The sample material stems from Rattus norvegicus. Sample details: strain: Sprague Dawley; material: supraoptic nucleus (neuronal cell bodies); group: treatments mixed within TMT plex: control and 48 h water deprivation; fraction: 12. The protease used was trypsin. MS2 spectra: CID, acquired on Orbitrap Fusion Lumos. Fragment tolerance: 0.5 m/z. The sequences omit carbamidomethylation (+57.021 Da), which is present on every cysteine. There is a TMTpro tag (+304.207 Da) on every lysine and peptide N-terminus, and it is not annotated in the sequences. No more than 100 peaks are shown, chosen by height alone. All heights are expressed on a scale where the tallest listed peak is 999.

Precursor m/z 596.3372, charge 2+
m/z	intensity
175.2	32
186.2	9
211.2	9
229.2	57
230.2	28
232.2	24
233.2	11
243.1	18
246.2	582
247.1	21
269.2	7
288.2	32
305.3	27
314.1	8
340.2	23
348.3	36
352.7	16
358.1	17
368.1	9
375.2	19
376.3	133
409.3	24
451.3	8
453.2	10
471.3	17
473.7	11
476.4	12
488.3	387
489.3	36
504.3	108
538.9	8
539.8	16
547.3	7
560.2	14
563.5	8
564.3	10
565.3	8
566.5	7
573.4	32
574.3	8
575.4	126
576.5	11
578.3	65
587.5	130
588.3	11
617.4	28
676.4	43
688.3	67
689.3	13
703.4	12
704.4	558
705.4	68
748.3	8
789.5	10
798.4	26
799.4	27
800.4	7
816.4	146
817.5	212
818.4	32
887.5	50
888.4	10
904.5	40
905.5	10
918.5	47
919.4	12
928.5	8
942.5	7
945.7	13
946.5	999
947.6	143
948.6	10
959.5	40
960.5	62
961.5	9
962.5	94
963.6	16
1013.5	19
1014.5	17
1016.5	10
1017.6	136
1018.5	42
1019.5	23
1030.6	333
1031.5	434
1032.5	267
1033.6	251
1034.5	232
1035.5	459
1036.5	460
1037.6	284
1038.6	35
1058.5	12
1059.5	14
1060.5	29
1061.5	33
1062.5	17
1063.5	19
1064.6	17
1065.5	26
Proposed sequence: AQAELEAR (firm)
Error: +1.6 ppm; Matched intensity: 51%; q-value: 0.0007; From protein: Plectin (Plec, P30427); Residues: 1524-1531; Precursor neutral mass: 1190.660 Da
Fragment assignments: y1 at 175.2, y2-NH3 at 229.2, y2 at 246.2, a1 at 348.3, b1 at 376.3, y4 at 488.3, y4 13C at 489.3, b2 at 504.3, b3 at 575.4, b3 13C at 576.5, parent-H2O^2 at 587.5, y5 at 617.4, a4 at 676.4, y6 at 688.3, y6 13C at 689.3, b4 at 704.4, b4 13C at 705.4, y7-H2O at 798.4, y7 at 816.4, b5 at 817.5, b5 13C at 818.4, a6 at 918.5, b6 at 946.5, b6 13C at 947.6, b7 at 1017.6, b7 13C at 1018.5